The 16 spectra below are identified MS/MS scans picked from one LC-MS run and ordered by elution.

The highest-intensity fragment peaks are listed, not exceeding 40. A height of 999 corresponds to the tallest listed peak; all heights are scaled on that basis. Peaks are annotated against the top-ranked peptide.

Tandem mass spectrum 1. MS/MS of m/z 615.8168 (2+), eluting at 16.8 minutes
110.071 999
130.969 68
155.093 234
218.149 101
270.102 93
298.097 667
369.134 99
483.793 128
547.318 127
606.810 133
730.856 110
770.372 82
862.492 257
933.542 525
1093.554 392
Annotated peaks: 218.15 is y2 +AK, 547.32 is y4 +SK[GG], 862.49 is y7 +TTI, 933.54 is y8 +A, 1093.55 is y9 +C[Carbamidomethyl], 298.10 is b2 +HC[Carbamidomethyl], 369.13 is b3 +A, 270.10 is a2, 606.81 is precursor-18^2+, 110.07 is imm(H)
Peptide candidates: {"HC[Carbamidomethyl]ATTISK[GG]AK": "near certain"}
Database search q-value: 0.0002

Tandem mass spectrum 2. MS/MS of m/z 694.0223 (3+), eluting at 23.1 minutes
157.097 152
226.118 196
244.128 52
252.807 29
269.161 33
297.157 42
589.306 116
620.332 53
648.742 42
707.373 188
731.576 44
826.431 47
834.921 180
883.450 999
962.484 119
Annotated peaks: 620.33 is y6, 707.37 is y7 +S, 834.92 is y16^2+, 883.45 is y17^2+ +P, 962.48 is y19^2+ +SA, 157.10 is b2 +GV, 244.13 is b3 +S, 226.12 is b3-18, 297.16 is b4-18
Peptide candidates: {"GVSAPPAHQASGAK[GG]SSATVSR": "very likely"}
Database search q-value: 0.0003

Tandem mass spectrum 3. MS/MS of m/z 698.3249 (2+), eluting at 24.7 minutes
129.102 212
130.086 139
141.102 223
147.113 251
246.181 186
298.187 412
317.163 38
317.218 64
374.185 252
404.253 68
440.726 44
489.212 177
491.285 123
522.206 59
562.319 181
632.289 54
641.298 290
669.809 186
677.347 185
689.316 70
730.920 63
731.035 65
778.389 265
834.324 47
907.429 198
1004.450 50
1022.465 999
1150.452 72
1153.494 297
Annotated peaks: 147.11 is y1 +K, 246.18 is y2 +V, 317.22 is y3 +A, 404.25 is y4 +S, 491.29 is y5 +S, 562.32 is y6 +A, 677.35 is y7 +D, 778.39 is y8 +T, 907.43 is y9 +E, 1022.47 is y10 +D, 1153.49 is y11 +M, 374.19 is b2 +K[GG]M, 489.21 is b3 +D, 834.32 is b6 +ETD, 1150.45 is b10, 129.10 is y1-18, 130.09 is y1-17, 1004.45 is y10-18, 689.32 is precursor-18^2+
Peptide candidates: {"K[GG]MDETDASSAVK": "near certain"}
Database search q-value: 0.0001

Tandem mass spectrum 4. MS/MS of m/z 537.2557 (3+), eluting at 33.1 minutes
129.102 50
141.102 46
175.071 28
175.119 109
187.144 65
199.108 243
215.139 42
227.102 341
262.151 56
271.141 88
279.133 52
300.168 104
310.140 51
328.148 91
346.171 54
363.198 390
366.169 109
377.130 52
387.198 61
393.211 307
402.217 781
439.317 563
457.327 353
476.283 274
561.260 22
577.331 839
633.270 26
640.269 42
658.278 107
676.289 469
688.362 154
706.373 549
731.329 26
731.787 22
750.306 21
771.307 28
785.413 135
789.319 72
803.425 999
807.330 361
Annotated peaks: 175.12 is y1 +R, 262.15 is y2 +S, 363.20 is y3 +T, 476.28 is y4 +I, 577.33 is y5 +T, 706.37 is y6 +E, 803.43 is y7 +P, 402.22 is y7^2+, 300.17 is b2 +GK[GG], 387.20 is b3 +S, 561.26 is b5 +SS, 676.29 is b6 +D, 807.33 is b7 +M, 346.17 is y3-17, 688.36 is y6-18, 785.41 is y7-18, 393.21 is y7-18^2+, 658.28 is b6-18, 789.32 is b7-18, 175.07 is internal SS, 187.14 is internal TI-28, 199.11 is internal PE-28, 215.14 is internal TI, 227.10 is internal PE, 310.14 is internal PET-18, 328.15 is internal PET, 377.13 is internal SSSD
Peptide candidates: {"GK[GG]SSSDMPETITSR": "near certain"}
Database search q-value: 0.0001

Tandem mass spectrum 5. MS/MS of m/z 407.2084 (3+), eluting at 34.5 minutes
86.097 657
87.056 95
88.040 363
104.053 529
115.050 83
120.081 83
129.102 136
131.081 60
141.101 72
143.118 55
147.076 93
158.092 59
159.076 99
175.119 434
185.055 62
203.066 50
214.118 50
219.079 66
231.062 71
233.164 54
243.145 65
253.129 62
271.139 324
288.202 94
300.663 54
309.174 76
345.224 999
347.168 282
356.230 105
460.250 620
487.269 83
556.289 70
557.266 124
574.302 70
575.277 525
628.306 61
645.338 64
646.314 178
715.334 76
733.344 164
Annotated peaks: 175.12 is y1 +R, 288.20 is y2 +I, 345.22 is y3 +G, 460.25 is y4 +D, 575.28 is y5 +D, 646.31 is y6 +A, 733.34 is y7 +S, 356.23 is b2 +LK[GG], 487.27 is b3 +M, 574.30 is b4 +S, 645.34 is b5 +A, 158.09 is y1-17, 715.33 is y7-18, 556.29 is b4-18, 628.31 is b5-17, 131.08 is internal SA-28, 159.08 is internal SA, 203.07 is internal DD-28, 219.08 is internal MS, 231.06 is internal DD, 86.10 is imm(L/I), 88.04 is imm(D), 104.05 is imm(M)
Peptide candidates: {"LK[GG]MSADDGIR": "near certain"}
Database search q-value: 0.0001

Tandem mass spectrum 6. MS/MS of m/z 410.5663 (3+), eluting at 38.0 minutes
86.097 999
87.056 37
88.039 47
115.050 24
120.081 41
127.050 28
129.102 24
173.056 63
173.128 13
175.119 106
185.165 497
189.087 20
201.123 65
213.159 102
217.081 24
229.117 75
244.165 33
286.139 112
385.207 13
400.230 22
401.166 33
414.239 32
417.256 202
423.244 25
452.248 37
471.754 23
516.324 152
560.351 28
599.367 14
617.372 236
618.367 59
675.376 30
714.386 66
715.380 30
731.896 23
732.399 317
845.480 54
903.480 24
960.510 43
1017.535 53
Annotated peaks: 175.12 is y1 +R, 417.26 is y2 +K[GG], 516.32 is y3 +V, 617.37 is y4 +T, 732.40 is y5 +D, 845.48 is y6 +L, 423.24 is y6^2+, 960.51 is y7 +D, 1017.54 is y8 +G, 213.16 is b2 +VI, 385.21 is b4 +GD, 400.23 is y2-17, 599.37 is y4-18, 714.39 is y5-18, 414.24 is y6-18^2+, 471.75 is y7-18^2+, 185.17 is a2, 173.06 is internal GD, 173.13 is internal TV-28, 189.09 is internal DT-28, 201.12 is internal TV, 217.08 is internal DT, 229.12 is internal DL, 286.14 is internal IGD, 401.17 is internal GDLD, 86.10 is imm(L/I), 88.04 is imm(D)
Peptide candidates: {"VIGDLDTVK[GG]R": "near certain"}
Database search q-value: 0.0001

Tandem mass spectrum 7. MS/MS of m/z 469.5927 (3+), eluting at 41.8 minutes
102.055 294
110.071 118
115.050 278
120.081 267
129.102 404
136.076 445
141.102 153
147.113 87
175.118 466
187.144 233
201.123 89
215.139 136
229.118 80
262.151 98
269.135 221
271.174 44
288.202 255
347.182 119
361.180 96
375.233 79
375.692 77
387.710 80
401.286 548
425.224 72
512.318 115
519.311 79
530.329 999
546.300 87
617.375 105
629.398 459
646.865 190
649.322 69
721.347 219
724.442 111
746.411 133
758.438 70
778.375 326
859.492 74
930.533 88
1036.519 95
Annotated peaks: 175.12 is y1 +R, 288.20 is y2 +L, 401.29 is y3 +L, 530.33 is y4 +E, 629.40 is y5 +V, 758.44 is y6 +E, 1036.52 is y8 +DY, 649.32 is b4, 778.38 is b5 +E, 271.17 is y2-17, 512.32 is y4-18, 201.12 is internal EV-28, 229.12 is internal EV, 102.06 is imm(E), 136.08 is imm(Y)
Peptide candidates: {"KK[GG]DYEVELLR": "very likely", "K[GG]KDYEVELLR": "long shot"}
The fragments leave the site open.
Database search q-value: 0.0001

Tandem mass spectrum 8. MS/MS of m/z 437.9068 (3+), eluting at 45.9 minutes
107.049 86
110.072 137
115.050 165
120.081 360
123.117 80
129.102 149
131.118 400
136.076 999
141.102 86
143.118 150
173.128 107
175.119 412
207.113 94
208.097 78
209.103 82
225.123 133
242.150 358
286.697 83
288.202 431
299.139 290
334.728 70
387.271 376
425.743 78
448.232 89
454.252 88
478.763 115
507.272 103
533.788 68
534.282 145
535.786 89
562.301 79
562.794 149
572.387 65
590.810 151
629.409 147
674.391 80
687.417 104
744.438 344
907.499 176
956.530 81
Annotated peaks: 175.12 is y1 +R, 288.20 is y2 +L, 387.27 is y3 +V, 629.41 is y4 +K[GG], 744.44 is y5 +D, 907.50 is y6 +Y, 454.25 is y6^2+, 535.79 is y7^2+ +Y, 242.15 is b2 +LQ, 590.81 is y8-18^2+, 225.12 is b2-17, 136.08 is imm(Y)
Peptide candidates: {"LQYYDK[GG]VLR": "near certain"}
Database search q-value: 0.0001

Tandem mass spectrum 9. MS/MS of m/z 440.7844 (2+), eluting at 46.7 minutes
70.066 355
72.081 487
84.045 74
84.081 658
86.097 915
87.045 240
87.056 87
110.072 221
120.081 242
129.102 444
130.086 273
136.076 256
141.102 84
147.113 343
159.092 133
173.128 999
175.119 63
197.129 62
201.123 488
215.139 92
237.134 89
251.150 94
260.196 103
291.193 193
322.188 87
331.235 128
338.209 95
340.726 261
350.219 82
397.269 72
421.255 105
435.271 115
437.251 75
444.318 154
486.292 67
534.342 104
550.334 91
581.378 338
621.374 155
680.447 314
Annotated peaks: 147.11 is y1 +K, 260.20 is y2 +L, 331.24 is y3 +A, 444.32 is y4 +L, 581.38 is y5 +H, 291.19 is y5^2+, 680.45 is y6 +V, 340.73 is y6^2+, 397.27 is y7^2+ +L, 201.12 is b2 +SL, 437.25 is b4 +VH, 550.33 is b5 +L, 621.37 is b6 +A, 129.10 is y1-18, 130.09 is y1-17, 173.13 is a2, 237.13 is internal VH, 251.15 is internal HL, 322.19 is internal HLA, 350.22 is internal LVH, 421.26 is internal VHLA, 435.27 is internal HLAL, 72.08 is imm(V), 84.08 is imm(K-17), 86.10 is imm(L/I), 110.07 is imm(H)
Peptide candidates: {"SLVHLALK": "near certain"}
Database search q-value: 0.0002

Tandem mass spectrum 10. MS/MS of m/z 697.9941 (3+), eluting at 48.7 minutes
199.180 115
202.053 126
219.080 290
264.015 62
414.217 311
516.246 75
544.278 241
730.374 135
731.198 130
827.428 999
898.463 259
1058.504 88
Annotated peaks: 544.28 is y4, 730.37 is y6 +SV, 827.43 is y7 +P, 414.22 is y7^2+, 898.46 is y8 +A, 1058.50 is y9 +C[Carbamidomethyl], 219.08 is b2 +AM[Oxidation]
Peptide candidates: {"AM[Oxidation]LK[GG]TEETC[Carbamidomethyl]APSVSYFK": "very likely"}
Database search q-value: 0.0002

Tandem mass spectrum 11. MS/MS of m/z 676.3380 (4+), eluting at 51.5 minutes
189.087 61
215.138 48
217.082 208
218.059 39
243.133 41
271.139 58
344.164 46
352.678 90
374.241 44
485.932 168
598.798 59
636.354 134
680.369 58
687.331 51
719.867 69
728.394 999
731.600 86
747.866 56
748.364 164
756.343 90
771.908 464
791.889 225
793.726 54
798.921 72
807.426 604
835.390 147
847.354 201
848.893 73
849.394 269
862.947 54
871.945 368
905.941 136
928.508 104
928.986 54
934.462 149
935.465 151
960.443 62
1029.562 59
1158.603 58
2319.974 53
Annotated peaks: 374.24 is y3 +NLK, 1029.56 is y8, 1158.60 is y9 +E, 636.35 is y10^2+ +L, 728.39 is y12^2+ +PS, 485.93 is y12^3+, 771.91 is y13^2+ +S, 807.43 is y14^2+ +A, 871.95 is y15^2+ +E, 928.51 is y16^2+ +L, 687.33 is b5, 344.16 is b5^2+, 847.35 is b6 +C[Carbamidomethyl], 960.44 is b7 +L, 719.87 is y12-17^2+, 798.92 is y14-17^2+, 862.95 is y15-18^2+, 215.14 is internal LE-28, 218.06 is internal C[Carbamidomethyl]G, 243.13 is internal LE
Peptide candidates: {"LK[GG]NC[Carbamidomethyl]GC[Carbamidomethyl]LEASPSLEQLREENLK": "very likely"}
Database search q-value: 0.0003

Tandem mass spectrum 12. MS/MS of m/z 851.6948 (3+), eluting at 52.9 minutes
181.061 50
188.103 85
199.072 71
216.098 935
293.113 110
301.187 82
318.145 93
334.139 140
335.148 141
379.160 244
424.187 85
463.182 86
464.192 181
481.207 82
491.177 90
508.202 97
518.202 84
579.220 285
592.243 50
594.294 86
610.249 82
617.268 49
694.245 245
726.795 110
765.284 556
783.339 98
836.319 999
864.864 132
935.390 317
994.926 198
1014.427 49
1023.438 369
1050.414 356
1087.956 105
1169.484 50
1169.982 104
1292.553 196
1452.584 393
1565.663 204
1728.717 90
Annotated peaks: 335.15 is y2 +C[Carbamidomethyl]R, 464.19 is y3 +E, 579.22 is y4 +D, 694.25 is y5 +D, 765.28 is y6 +A, 836.32 is y7 +A, 935.39 is y8 +V, 1050.41 is y9 +D, 1292.55 is y10 +K[GG], 1452.58 is y11 +C[Carbamidomethyl], 726.80 is y11^2+, 1565.66 is y12 +I, 783.34 is y12^2+, 1728.72 is y13 +Y, 864.86 is y13^2+, 994.93 is y15^2+ +PY, 1023.44 is y16^2+ +G, 1087.96 is y17^2+ +E, 1169.48 is y18^2+ +Y, 216.10 is b2 +TN, 379.16 is b3 +Y, 508.20 is b4 +E, 1014.43 is y16-18^2+, 199.07 is b2-17, 491.18 is b4-17, 188.10 is a2, 293.11 is internal YE, 318.15 is internal GPY, 424.19 is internal PYY, 481.21 is internal GPYY, 518.20 is internal C[Carbamidomethyl]K[GG]D, 617.27 is internal C[Carbamidomethyl]K[GG]DV, 1169.98 is y18^2+ isotope
Peptide candidates: {"TNYEGPYYIC[Carbamidomethyl]K[GG]DVAADDEC[Carbamidomethyl]R": "near certain"}
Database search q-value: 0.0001

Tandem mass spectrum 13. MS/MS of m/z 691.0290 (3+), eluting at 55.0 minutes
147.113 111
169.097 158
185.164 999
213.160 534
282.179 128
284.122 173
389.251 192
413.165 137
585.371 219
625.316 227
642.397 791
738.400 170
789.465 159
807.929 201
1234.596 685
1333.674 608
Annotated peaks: 147.11 is y1 +K, 389.25 is y2 +K[GG], 585.37 is y4 +PV, 642.40 is y5 +G, 789.47 is y6 +F, 1234.60 is y10, 1333.67 is y11 +V, 807.93 is y14^2+ +PAI, 213.16 is b2 +VL, 625.32 is b6, 738.40 is b7 +I, 185.16 is a2, 169.10 is internal PA, 282.18 is internal PAI, 284.12 is internal DPA, 413.17 is internal EDPA
Peptide candidates: {"VLEDPAIVSDENFGPVK[GG]K": "near certain"}
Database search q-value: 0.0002

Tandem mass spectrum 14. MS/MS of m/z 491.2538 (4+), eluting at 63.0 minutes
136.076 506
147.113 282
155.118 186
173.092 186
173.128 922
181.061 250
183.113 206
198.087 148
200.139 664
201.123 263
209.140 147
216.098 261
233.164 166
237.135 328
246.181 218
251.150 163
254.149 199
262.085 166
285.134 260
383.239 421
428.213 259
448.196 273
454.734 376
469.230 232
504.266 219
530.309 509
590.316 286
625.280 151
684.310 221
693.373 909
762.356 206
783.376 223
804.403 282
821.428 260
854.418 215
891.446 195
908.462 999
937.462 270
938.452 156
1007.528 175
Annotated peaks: 147.11 is y1 +K, 246.18 is y2 +V, 383.24 is y3 +H, 530.31 is y4 +F, 693.37 is y5 +Y, 821.43 is y6 +Q, 908.46 is y7 +S, 454.73 is y7^2+, 1007.53 is y8 +V, 504.27 is y8^2+, 590.32 is y10^2+ +AT, 262.09 is b2 +NM[Oxidation], 684.31 is b6, 783.38 is b7 +V, 854.42 is b8 +A, 804.40 is y6-17, 198.09 is b2-64, 937.46 is b9-18, 469.23 is b9-18^2+, 173.09 is internal AT, 173.13 is internal TV-28, 183.11 is internal TV-18, 201.12 is internal TV, 209.14 is internal HV-28, 216.10 is internal SQ, 237.14 is internal HV, 251.15 is internal LH, 285.13 is internal FH, 448.20 is internal YFH, 136.08 is imm(Y)
Peptide candidates: {"NM[Oxidation]LHATVATVSQYFHVK": "near certain"}
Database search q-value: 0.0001

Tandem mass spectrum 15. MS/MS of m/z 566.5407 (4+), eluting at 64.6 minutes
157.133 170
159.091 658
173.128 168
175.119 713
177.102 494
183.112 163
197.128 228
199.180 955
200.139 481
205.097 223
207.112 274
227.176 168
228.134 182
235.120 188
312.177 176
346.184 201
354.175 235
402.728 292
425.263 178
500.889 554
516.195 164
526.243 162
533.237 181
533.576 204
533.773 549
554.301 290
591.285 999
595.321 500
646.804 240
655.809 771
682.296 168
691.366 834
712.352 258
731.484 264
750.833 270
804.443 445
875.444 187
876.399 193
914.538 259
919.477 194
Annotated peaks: 175.12 is y1 +R, 312.18 is y2 +H, 425.26 is y3 +L, 554.30 is y4 +E, 691.37 is y5 +H, 346.18 is y5^2+, 804.44 is y6 +I, 402.73 is y6^2+, 919.48 is y7 +D, 533.77 is y8^2+ +F, 591.29 is y9^2+ +D, 655.81 is y10^2+ +E, 712.35 is y11^2+ +L, 646.80 is y10-18^2+, 354.18 is b2-18, 595.32 is b4-18, 200.14 is internal LN-28, 228.13 is internal LN
Peptide candidates: {"EK[GG]LQLNLEDFDIHELHR": "near certain"}
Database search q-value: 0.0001

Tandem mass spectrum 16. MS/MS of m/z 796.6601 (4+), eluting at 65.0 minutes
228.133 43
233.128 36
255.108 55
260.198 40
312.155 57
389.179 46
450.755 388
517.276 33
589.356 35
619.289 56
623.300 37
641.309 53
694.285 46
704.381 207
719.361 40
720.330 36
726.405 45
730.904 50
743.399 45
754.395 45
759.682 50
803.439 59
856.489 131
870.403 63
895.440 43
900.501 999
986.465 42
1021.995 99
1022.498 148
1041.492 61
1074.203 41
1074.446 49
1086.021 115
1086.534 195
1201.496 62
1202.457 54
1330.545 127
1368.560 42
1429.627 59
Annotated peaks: 260.20 is y2 +LK, 589.36 is y5 +LSE, 704.38 is y6 +D, 803.44 is y7 +V, 900.50 is y8 +P, 450.76 is y8^2+, 228.13 is b2 +LN, 743.40 is b6, 856.49 is b7 +I, 986.47 is b17^2+, 1022.00 is b18^2+ +A, 1086.02 is b19^2+ +Q, 312.16 is internal PVD, 641.31 is internal PVDLSE, 1022.50 is b18^2+ isotope
Peptide candidates: {"LNSK[GG]SVILEGDQEHSYGAQIPVDLSELK": "very likely"}
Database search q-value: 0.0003

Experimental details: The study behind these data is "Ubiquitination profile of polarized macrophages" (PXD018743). Material from Mus musculus was analysed. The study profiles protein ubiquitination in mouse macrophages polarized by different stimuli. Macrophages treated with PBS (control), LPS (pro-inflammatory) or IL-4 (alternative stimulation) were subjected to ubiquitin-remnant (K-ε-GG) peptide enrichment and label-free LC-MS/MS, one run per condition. Recorded for this sample: material: macrophages; treatment: interleukin-4; extract: K-ε-GG ubiquitin remnant peptide enrichment. Cleaved with trypsin. Instrument = Q Exactive; fragmentation = HCD.